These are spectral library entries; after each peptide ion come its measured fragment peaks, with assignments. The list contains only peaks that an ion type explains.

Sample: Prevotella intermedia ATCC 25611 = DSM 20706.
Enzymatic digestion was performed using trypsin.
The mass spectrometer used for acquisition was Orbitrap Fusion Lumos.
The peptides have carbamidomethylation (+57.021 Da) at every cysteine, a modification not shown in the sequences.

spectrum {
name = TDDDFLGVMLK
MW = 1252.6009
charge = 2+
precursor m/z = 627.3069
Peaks
[189.086,65.97%] "a2"
[217.081,41.14%] "b2"
[288.138,23.38%] "int(GVM)"
[391.238,29.79%] "y3"
[547.326,100.00%] "y5"
[660.410,47.63%] "y6"
[807.477,23.63%] "y7"
[1037.535,44.58%] "y9"
[1152.552,26.25%] "y10"
}
How sure: 99%

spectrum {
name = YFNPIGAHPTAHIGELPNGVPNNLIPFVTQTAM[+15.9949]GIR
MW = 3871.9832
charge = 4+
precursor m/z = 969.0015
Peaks
[120.081,4.63%] "imm(F)"
[136.075,10.10%] "imm(Y)"
[175.118,13.06%] "y1"
[212.103,14.36%] "int(NP)"
[217.133,14.26%] "int(PF-CO)"
[228.135,3.38%] "int(NL)"
[245.128,23.05%] "int(PF)"
[269.124,4.82%] "int(PNG)"
[283.143,7.88%] "a2"
[311.139,4.30%] "b2"
[326.146,34.72%] "int(PNN)"
[344.197,8.42%] "int(PFV)"
[345.224,3.52%] "y3"
[368.193,6.56%] "int(PNGV)"
[425.181,6.55%] "b3"
[439.230,26.90%] "int(PNNL)"
[552.315,6.73%] "int(PNNLI)"
[563.299,5.09%] "y5"
[600.343,4.41%] "y6-CH4SO"
[618.823,25.44%] "y11^2"
[664.344,9.84%] "y6"
[710.357,3.58%] "b13^2"
[792.403,3.38%] "y7"
[803.395,6.10%] "b15^2"
[804.397,8.65%] "b23^3"
[829.451,12.36%] "y8-CH4SO"
[842.095,4.14%] "b24^3"
[859.935,9.56%] "b16^2"
[893.451,21.72%] "y8"
[900.435,7.10%] "b8"
[901.440,7.60%] "b8 M+1"
[928.520,5.58%] "y9-CH4SO"
[965.482,3.49%] "b18^2"
[992.518,15.67%] "y9"
[993.994,17.18%] "b19^2"
[994.499,29.32%] "b19^2 M+1"
[1035.015,8.17%] "b20-NH3^2"
[1043.529,59.42%] "b20^2"
[1080.523,3.56%] "b10-H2O"
[1139.587,5.83%] "y10"
[1149.083,5.62%] "b22^2"
[1169.573,3.55%] "b11"
[1170.577,3.95%] "b11 M+1"
[1172.641,74.02%] "y11-CH4SO"
[1206.099,10.66%] "b23^2"
[1218.623,7.21%] "y11-H2O"
[1236.639,100.00%] "y11"
[1262.636,13.18%] "b24^2"
[1319.182,7.70%] "b25^2"
[1349.720,6.62%] "y12"
[1419.709,5.08%] "b13"
[1605.776,6.73%] "b15"
[1718.861,13.66%] "b16"
}
How sure: 99%

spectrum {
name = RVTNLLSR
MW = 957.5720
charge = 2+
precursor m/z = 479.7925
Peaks
[86.096,14.33%] "imm(L/I)"
[112.087,8.31%] "imm(R-NH3)"
[157.108,8.05%] "y1-H2O"
[158.092,9.40%] "y1-NH3"
[175.119,35.25%] "y1"
[216.098,1.01%] "int(TN)"
[228.182,1.41%] "a2"
[239.151,1.86%] "b2-NH3"
[245.124,15.86%] "y2-NH3"
[262.151,4.08%] "y2"
[292.679,1.06%] "b5^2"
[357.224,1.17%] "b3"
[358.209,4.38%] "y3-NH3"
[375.234,1.68%] "y3"
[392.736,2.28%] "b7^2"
[454.241,1.05%] "b4-NH3"
[470.788,25.02%] "precursor-H2O^2"
[471.280,100.00%] "precursor-NH3^2"
[488.319,3.31%] "y4"
[556.356,5.51%] "a5"
[567.326,5.33%] "b5-NH3"
[584.351,24.87%] "b5"
[602.362,3.68%] "y5"
[669.441,7.46%] "a6"
[680.409,3.81%] "b6-NH3"
[697.436,18.19%] "b6"
[703.410,20.00%] "y6"
[756.472,7.27%] "a7"
[766.457,3.31%] "b7-H2O"
[767.446,2.66%] "b7-NH3"
[784.467,14.93%] "b7"
[802.478,23.27%] "y7"
}
How sure: 99%

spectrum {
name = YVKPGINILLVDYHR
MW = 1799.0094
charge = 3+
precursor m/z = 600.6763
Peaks
[110.071,3.20%] "imm(H)"
[136.075,22.31%] "imm(Y)"
[155.081,2.96%] "int(PG)"
[175.118,16.04%] "y1"
[185.164,3.98%] "int(LV-CO)"
[199.180,5.79%] "int(IL-CO)"
[200.139,2.32%] "int(IN-CO)"
[213.159,1.62%] "int(LV)"
[227.174,4.34%] "int(IL)"
[228.134,3.95%] "int(IN)"
[228.170,1.66%] "int(VK)"
[235.143,22.68%] "a2"
[238.123,2.25%] "y3^2"
[263.138,7.08%] "b2"
[268.165,3.99%] "int(PGI)"
[312.177,5.71%] "y2"
[341.219,2.41%] "int(INI)"
[345.171,4.48%] "y5^2"
[378.207,8.39%] "b7-NH3^2"
[382.208,10.98%] "int(PGIN)"
[386.720,10.81%] "b7^2"
[391.233,2.06%] "b3"
[396.259,2.40%] "int(KPGI)"
[401.714,3.44%] "y6^2"
[443.263,6.70%] "b8^2"
[458.254,2.21%] "y7^2"
[475.240,36.35%] "y3"
[495.291,11.70%] "int(PGINI)"
[573.241,1.65%] "y4-NH3"
[590.267,45.34%] "y4"
[608.376,4.32%] "int(PGINIL)"
[656.869,2.63%] "y11^2"
[658.389,5.15%] "b6"
[672.311,1.92%] "y5-NH3"
[689.335,72.07%] "y5"
[705.398,16.96%] "y12^2"
[755.411,3.55%] "b7-NH3"
[760.436,1.84%] "y13-H2O^2"
[760.934,5.24%] "y13-NH3^2"
[769.444,17.60%] "y13^2"
[772.433,47.19%] "b7"
[784.406,1.66%] "y6-H2O"
[785.395,3.99%] "y6-NH3"
[802.419,100.00%] "y6"
[857.519,1.71%] "a8"
[868.492,2.47%] "b8-NH3"
[885.518,32.54%] "b8"
[898.479,2.64%] "y7-NH3"
[915.502,46.09%] "y7"
[981.576,1.70%] "b9-NH3"
[998.601,11.03%] "b9"
[1028.587,5.00%] "y8"
[1111.683,4.20%] "b10"
[1142.628,5.83%] "y9"
[1255.715,1.66%] "y10"
[1312.740,1.90%] "y11"
[1409.786,1.73%] "y12"
}
How sure: 99%